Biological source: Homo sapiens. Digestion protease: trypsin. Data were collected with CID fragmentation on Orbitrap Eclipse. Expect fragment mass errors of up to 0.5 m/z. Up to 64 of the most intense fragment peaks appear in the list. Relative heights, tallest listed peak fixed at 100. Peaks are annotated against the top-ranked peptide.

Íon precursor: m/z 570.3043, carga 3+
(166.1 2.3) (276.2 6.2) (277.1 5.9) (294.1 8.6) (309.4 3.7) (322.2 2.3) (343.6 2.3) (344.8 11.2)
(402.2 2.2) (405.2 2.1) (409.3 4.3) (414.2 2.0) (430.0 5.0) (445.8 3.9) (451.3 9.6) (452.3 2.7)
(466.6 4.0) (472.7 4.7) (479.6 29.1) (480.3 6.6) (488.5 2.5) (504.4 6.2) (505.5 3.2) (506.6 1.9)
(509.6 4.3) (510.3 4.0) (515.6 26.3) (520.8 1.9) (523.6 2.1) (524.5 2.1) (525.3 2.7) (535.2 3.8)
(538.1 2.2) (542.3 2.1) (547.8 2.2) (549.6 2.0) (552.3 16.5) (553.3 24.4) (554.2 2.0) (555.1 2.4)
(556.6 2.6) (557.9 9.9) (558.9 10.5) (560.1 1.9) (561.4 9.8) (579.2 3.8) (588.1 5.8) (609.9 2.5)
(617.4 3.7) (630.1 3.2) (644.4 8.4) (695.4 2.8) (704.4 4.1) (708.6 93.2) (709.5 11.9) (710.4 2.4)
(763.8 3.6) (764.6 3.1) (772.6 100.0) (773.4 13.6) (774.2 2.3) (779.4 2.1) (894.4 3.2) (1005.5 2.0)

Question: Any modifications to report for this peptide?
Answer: Yes, list a TMTpro tag on the N-terminus.

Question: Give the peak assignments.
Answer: {"y1": 166.1, "y2-H2O": 276.2, "y2": 294.1, "b4++": 344.8, "y3-NH3": 405.2, "b2": 504.4, "y4": 535.2, "b3": 617.4, "b9++": 644.4, "b10++": 708.6, "b11++": 772.6}

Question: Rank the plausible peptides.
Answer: (+304.21)-AQLADSFHLQQF
Reliability: very high

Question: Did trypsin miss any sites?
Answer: No missed sites.

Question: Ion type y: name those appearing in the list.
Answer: y1, y2 and y4.